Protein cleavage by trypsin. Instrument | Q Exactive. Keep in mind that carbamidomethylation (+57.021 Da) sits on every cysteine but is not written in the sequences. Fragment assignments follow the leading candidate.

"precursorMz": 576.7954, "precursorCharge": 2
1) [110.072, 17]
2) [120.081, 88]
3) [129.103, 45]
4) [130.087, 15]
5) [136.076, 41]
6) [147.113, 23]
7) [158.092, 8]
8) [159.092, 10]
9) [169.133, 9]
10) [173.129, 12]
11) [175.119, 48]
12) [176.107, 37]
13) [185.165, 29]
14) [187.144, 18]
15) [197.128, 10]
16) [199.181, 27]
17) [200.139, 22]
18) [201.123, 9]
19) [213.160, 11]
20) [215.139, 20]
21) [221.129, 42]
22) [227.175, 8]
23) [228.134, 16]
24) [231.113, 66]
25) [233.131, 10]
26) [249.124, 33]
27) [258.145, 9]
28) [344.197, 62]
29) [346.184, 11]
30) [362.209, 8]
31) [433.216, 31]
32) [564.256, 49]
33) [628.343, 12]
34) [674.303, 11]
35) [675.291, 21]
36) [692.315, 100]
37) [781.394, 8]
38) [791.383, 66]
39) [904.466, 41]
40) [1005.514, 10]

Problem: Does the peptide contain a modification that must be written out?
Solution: Yes, the peptide bears oxidation on M6.

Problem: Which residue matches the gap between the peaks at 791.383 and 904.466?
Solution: The distance between the peaks is 113.083, which fits the residue mass of leucine or isoleucine (L/I), 113.084.

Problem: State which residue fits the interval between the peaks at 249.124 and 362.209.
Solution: It works out to 113.085, which fits leucine or isoleucine (L/I) (residue mass 113.084).

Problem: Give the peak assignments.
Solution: y1+ 175.12; y6+ 692.32; y7+ 791.38; y8+ 904.47; y9+ 1005.51; b2+ 249.12; b3+ 362.21; y1-NH3+ 158.09; y6-NH3+ 675.29; b2-H2O+ 231.11; b3-H2O+ 344.20; a2+ 221.13; int LV-CO 185.17; int TL-CO 187.14; int TL-H2O 197.13; int LV 213.16; int TL 215.14; immonium F 120.08

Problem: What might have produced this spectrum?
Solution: FTLVNM(ox)AANR
How sure: 99%

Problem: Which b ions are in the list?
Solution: b2 and b3.

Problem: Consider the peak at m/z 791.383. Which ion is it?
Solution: The m/z 791.383 peak is y7+, meaning the last 7 residues (VNMAANR), charge 1+.

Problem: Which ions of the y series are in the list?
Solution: y1, y6, y7, y8 and y9.